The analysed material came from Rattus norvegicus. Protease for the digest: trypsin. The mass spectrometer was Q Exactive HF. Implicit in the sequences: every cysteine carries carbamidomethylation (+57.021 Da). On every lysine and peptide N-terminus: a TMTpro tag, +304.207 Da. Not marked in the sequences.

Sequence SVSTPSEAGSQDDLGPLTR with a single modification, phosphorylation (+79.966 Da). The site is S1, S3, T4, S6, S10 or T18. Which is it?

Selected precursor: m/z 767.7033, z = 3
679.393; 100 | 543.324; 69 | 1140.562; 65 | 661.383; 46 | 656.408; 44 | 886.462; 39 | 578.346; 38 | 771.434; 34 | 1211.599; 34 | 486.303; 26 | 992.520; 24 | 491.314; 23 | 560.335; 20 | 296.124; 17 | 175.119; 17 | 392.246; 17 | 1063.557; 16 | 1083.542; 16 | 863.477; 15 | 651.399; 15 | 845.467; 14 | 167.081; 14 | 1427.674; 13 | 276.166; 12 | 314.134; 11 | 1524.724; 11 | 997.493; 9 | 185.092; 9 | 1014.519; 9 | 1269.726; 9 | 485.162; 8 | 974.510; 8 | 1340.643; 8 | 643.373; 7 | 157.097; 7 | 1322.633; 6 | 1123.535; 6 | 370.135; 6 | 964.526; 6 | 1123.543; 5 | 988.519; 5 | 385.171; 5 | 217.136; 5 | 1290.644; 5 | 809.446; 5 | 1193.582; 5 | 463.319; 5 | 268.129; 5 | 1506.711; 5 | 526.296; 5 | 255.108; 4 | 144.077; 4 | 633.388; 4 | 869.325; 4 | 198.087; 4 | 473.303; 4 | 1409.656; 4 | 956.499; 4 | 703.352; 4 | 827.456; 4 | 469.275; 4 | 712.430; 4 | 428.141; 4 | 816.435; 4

There is a fit between b6 at 863.477, b7 at 992.520 and b8 at 1063.557 and S10, and none between b6 at 863.477, b7 at 992.520 and b8 at 1063.557 and S6. For b4 at 679.393, b7 at 992.520 and b8 at 1063.557, S10 gives a match and placement on T4 gives none. There is a fit between b3 at 578.346, b4 at 679.393 and b7 at 992.520 and S10, and none between b3 at 578.346, b4 at 679.393 and b7 at 992.520 and S3. The modification is located at S10, i.e. SVSTPSEAGS(+79.97)QDDLGPLTR.

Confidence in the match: almost certain
Annotated peaks: 175.12 is y1 | 276.17 is y2 | 486.30 is y4 | 543.32 is y5 | 656.41 is y6 | 771.43 is y7 | 886.46 is y8 | 1014.52 is y9 | 392.25 is b1 | 491.31 is b2 | 578.35 is b3 | 679.39 is b4 | 863.48 is b6 | 992.52 is b7 | 1063.56 is b8 | 469.28 is y4-NH3 | 526.30 is y5-NH3 | 997.49 is y9-NH3 | 1083.54 is y10-H3PO4 | 1140.56 is y11-H3PO4 | 1211.60 is y12-H3PO4 | 1340.64 is y13-H3PO4 | 1427.67 is y14-H3PO4 | 1524.72 is y15-H3PO4 | 473.30 is b2-H2O | 560.34 is b3-H2O | 661.38 is b4-H2O | 845.47 is b6-H2O | 974.51 is b7-H2O | 463.32 is a2 | 651.40 is a4 | 964.53 is a7 | 157.10 is internal PS-CO | 167.08 is internal PS-H2O | 185.09 is internal PS | 296.12 is internal PSE-H2O | 314.13 is internal PSE | 385.17 is internal PSEA